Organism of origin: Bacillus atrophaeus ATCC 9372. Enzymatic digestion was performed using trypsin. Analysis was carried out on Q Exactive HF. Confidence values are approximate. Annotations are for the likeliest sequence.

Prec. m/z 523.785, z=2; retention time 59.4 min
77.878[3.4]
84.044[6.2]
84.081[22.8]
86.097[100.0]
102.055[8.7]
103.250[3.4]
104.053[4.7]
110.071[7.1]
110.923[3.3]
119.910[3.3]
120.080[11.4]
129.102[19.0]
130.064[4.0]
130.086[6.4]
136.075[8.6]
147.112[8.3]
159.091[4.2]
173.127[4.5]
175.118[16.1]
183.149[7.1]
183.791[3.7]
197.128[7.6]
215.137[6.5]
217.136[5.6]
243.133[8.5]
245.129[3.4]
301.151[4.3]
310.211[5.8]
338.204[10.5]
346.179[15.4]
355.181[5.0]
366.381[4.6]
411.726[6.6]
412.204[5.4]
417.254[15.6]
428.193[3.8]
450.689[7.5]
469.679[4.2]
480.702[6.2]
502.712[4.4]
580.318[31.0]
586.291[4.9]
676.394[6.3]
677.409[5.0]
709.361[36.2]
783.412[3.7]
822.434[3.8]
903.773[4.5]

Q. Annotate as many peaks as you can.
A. 175.118 y1, 417.254 y3, 580.318 y4, 709.361 y5, 355.181 y5++, 822.434 y6, 411.726 y6++, 338.204 b3, 346.179 y5-H2O++, 84.044 a1, 197.128 a2, 310.211 a3, 215.137 internal IE-CO, 243.133 internal IE, 84.081 imm. K-NH3, 86.097 imm. L/I, 102.055 imm. E, 136.075 imm. Y

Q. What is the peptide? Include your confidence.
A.
1. [Gln->pyro-Glu]-QLIEYNKR	confident

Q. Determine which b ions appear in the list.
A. b3.

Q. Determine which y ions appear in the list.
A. y1, y3, y4, y5 and y6.